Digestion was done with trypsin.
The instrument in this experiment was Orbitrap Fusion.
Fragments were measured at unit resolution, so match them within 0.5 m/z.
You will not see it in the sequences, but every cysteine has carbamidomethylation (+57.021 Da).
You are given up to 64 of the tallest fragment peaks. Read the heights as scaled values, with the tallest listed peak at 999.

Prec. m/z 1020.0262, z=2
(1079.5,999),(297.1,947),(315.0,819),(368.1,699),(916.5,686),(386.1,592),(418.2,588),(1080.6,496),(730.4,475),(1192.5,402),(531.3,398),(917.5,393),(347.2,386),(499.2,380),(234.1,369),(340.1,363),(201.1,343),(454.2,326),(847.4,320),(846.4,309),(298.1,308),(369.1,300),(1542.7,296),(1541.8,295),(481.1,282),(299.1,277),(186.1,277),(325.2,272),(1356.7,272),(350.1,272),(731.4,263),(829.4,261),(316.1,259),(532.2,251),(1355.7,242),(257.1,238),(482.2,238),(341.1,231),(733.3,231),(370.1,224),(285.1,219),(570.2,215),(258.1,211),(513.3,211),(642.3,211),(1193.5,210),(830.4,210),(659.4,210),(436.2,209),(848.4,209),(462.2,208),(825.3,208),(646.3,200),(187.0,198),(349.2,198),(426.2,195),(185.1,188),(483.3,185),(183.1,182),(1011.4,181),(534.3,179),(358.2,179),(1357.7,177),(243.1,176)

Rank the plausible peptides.
EANALGQYIYGEAQLAISK
Probability correct: 0.99

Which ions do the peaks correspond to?
y10: 1079.5
b3-18: 297.1
b3: 315.0
b4-18: 368.1
y9: 916.5
b4: 386.1
y4: 418.2
y10 isotope: 1080.6
y7: 730.4
y11: 1192.5
y5: 531.3
y9 isotope: 917.5
y3: 347.2
b5: 499.2
y2: 234.1
b2: 201.1
b8: 847.4
b5-18: 481.1
y7 isotope: 731.4
b8-18: 829.4
y12: 1355.7
y13-18(2+): 733.3
y5-18: 513.3
y6-17: 642.3
y11 isotope: 1193.5
y6: 659.4
b8 isotope: 848.4
b2-18: 183.1
a4: 358.2

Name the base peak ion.
m/z 1079.5 represents y10, namely the last 10 residues (YGEAQLAISK), charge 1+.

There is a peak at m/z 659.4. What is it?
Peak at m/z 659.4, assigned y6: the last 6 residues (QLAISK), charge 1+.

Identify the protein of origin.
Uncharacterized protein (Tery_4593, Q10W05), residues 346 to 364.